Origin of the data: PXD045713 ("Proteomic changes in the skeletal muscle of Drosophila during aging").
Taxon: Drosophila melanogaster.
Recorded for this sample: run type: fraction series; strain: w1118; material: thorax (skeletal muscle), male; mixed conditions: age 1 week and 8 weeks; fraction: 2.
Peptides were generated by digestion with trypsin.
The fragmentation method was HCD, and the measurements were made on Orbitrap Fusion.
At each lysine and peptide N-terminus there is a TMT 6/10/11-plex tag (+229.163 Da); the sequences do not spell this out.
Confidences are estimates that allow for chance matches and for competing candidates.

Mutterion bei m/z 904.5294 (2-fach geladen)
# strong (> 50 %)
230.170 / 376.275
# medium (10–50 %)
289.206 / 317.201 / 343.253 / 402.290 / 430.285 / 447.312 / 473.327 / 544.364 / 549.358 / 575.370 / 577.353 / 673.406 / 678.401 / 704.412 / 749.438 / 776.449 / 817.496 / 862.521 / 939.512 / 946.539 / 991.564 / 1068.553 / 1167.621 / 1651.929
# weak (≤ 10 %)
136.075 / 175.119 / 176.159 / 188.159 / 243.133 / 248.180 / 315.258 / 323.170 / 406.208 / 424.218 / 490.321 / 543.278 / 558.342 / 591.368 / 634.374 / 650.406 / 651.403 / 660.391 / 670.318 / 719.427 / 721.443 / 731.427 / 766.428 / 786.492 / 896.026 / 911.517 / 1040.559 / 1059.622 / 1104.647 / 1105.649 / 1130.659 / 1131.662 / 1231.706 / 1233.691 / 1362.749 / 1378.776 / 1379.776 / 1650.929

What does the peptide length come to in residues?
The peptide is 12 residues long.

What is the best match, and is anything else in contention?
SLFTAIEIEQAK
Estimated probability: 99%

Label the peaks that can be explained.
m/z 230.170: whole tag
m/z 376.275: y(1)
m/z 317.201: b(1)
m/z 749.438: b(5)
m/z 430.285: b(2)
m/z 991.564: b(7)
m/z 577.353: b(3)
m/z 678.401: b(4)
m/z 447.312: y(2)
m/z 704.412: y(4)
m/z 862.521: b(6)
m/z 575.370: y(3)
m/z 402.290: a(2)
m/z 946.539: y(6)
m/z 817.496: y(5)
m/z 549.358: a(3)
m/z 289.206: a(1)
m/z 1105.649: b(8) 13C
m/z 1059.622: y(7)
m/z 1104.647: b(8)
m/z 1233.691: b(9)
m/z 1131.662: y(8) 13C
m/z 1130.659: y(8)
m/z 1231.706: y(9)
m/z 731.427: b(5)-18
m/z 660.391: b(4)-18
m/z 1379.776: y(10) 13C
m/z 721.443: a(5)
m/z 650.406: a(4)
m/z 558.342: y(3)-17
m/z 1378.776: y(10)
m/z 243.133: internal-IE